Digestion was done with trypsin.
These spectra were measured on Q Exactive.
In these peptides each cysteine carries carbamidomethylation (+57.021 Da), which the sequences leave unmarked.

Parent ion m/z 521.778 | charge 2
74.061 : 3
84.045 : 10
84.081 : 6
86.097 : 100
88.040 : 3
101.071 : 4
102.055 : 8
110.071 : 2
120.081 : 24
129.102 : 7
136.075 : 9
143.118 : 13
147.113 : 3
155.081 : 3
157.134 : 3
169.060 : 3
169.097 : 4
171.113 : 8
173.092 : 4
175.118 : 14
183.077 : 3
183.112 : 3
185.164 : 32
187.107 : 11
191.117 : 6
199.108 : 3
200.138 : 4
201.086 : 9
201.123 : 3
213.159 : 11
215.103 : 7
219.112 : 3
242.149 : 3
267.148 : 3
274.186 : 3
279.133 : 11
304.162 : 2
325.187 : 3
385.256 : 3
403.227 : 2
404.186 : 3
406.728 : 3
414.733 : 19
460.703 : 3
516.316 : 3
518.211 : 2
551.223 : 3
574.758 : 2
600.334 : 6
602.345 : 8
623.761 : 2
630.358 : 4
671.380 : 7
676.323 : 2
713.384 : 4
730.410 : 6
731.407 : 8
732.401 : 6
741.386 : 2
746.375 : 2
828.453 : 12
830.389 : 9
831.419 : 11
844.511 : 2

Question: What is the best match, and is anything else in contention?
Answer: VDPTNIEVR (99%)

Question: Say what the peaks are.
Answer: 86.097 = L/I immonium, 414.733 = y(7)^2+, 175.118 = y(1), 828.453 = y(7), 187.107 = a(2), 84.045 = E-18 immonium, 102.055 = E immonium, 731.407 = y(6), 215.103 = b(2), 713.384 = y(6)-18, 630.358 = y(5), 516.316 = y(4), 274.186 = y(2), 74.061 = T immonium, 88.040 = D immonium, 403.227 = y(3)

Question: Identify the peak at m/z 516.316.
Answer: Peak m/z 516.316 -> y(4): the last 4 residues (IEVR), charge 1+.

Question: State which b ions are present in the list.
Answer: b2.

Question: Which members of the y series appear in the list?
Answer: y1, y2, y3, y4, y5, y6 and y7.